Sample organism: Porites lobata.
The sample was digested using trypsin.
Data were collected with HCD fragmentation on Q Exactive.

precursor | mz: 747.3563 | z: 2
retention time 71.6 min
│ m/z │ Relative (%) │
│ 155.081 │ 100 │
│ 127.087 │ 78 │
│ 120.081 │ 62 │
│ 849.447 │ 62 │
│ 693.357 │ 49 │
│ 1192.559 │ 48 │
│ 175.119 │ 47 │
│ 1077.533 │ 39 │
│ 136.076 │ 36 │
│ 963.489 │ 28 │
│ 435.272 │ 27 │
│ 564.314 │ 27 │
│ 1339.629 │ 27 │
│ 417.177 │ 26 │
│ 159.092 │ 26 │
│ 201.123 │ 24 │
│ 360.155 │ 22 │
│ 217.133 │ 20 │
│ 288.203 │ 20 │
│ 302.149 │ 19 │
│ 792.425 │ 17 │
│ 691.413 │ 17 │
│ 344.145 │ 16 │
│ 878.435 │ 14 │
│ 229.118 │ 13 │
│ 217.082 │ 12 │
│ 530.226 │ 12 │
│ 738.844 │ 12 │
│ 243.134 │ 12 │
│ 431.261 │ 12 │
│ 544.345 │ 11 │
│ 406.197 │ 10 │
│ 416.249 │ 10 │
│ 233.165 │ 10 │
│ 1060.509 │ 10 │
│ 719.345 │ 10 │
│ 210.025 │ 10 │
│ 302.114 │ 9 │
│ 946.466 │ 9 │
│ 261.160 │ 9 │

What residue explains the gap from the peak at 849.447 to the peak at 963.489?
The peaks are 114.042 apart, matching asparagine (N) with residue mass 114.043.

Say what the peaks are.
175.119: y1 +R
288.203: y2 +L
435.272: y3 +F
564.314: y4 +E
693.357: y5 +E
792.425: y6 +V
849.447: y7 +G
963.489: y8 +N
1077.533: y9 +N
1192.559: y10 +D
1339.629: y11 +F
155.081: b2 +GP
302.149: b3 +F
417.177: b4 +D
946.466: y8-NH3
1060.509: y9-NH3
127.087: a2
738.844: p-NH3++
201.123: VE-CO internal
229.118: VE internal
233.165: FL-CO internal
261.160: FL internal
360.155: PFD internal
120.081: immonium F

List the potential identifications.
GPFDNNGVEEFLR
Reliability: 99%

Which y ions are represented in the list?
y1, y2, y3, y4, y5, y6, y7, y8, y9, y10 and y11.

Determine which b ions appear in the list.
b2, b3 and b4.

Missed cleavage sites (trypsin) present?
No missed cleavages.

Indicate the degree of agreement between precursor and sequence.
The m/z calculates to 747.3546, so the error is +2.3 ppm.